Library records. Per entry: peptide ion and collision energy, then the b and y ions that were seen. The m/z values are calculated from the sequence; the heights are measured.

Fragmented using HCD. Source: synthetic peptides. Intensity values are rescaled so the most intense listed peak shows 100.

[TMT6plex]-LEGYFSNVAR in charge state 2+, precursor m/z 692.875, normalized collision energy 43
175.119,100 y1
246.156,16 y2
343.254,37 b1
345.224,9 y3
459.267,6 y4
472.297,28 b2
529.318,32 b3
546.299,7 y5
692.382,52 b4
693.368,31 y6
839.450,18 b5
856.431,2 y7
913.453,18 y8
926.482,12 b6
1040.525,17 b7
1042.495,11 y9
1139.593,2 b8

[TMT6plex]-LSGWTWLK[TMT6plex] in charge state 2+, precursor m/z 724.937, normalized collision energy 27
343.254,100 b1
376.276,87 y1
430.286,39 b2
487.308,17 b3
489.360,29 y2
673.387,40 b4
675.439,37 y3
774.435,30 b5
776.487,50 y4
960.514,17 b6
962.566,15 y5
1019.588,28 y6
1073.598,35 b7
1106.620,52 y7

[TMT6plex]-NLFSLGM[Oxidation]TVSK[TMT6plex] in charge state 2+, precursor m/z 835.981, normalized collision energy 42
344.213,100 b1
376.276,35 y1
457.297,61 b2
463.308,45 y2
562.376,39 y3
604.366,38 b3
663.424,24 y4
691.398,37 b4
804.482,36 b5
861.503,15 b6
867.481,1 y6

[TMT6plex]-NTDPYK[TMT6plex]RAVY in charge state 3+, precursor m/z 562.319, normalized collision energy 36
344.213,2 b1
445.261,3 b2
560.288,71 b3
563.335,100 y7++
589.335,1 b6++